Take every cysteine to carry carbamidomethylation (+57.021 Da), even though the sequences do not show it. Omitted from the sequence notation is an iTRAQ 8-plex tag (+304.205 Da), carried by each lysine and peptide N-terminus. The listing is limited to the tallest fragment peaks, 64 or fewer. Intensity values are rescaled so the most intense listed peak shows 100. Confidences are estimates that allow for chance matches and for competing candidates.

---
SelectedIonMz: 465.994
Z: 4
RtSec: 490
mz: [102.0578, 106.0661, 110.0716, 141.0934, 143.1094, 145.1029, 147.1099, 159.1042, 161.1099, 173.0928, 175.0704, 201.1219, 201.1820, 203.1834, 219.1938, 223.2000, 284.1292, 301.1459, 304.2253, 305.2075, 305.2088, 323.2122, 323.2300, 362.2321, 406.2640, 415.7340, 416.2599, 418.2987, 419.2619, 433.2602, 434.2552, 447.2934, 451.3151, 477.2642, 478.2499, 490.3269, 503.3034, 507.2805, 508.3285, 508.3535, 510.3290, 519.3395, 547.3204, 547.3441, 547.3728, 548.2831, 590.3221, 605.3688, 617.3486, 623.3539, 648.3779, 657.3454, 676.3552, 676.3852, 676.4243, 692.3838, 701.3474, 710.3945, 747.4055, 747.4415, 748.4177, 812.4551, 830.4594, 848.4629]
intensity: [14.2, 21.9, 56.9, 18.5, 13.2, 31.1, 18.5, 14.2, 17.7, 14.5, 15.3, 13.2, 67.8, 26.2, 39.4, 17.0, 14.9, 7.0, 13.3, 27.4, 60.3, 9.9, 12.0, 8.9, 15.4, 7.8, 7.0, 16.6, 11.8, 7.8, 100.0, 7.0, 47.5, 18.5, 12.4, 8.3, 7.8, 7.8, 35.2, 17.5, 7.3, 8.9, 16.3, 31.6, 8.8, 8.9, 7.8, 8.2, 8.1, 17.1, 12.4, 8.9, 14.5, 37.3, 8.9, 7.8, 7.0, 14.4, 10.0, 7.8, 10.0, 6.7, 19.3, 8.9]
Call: ELEATESSSDGK (confidence 99%)
Mods: only the fixed ones
Elemental formula: C63[13C]14H129N19[15N]2O31
Monoisotopic mass: 1859.9574 Da
Share of listed intensity explained: 32%
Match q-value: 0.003
Measured neutral mass: 1859.947 Da
Order not shown by the fragments: E6-S8, S9-G11
Annotation: 305.21 = tag ion, 406.26 = a1, 434.26 = b1, 451.32 = y1, 490.33 = y2-H2O, 519.34 = a2, 547.34 = b2, 648.38 = a3, 676.39 = b3, 692.38 = y4-H2O, 710.39 = y4, 747.41 = b4, 830.46 = b5-H2O, 848.46 = b5

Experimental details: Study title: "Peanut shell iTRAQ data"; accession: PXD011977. The sample material stems from Arachis hypogaea. The sample: run type: fraction series; material: shell; extract: high-pH reversed-phase peptide fraction; itraq channels: mixed treatment conditions. Peptides were generated by digestion with trypsin. MS instrument: TripleTOF 5600.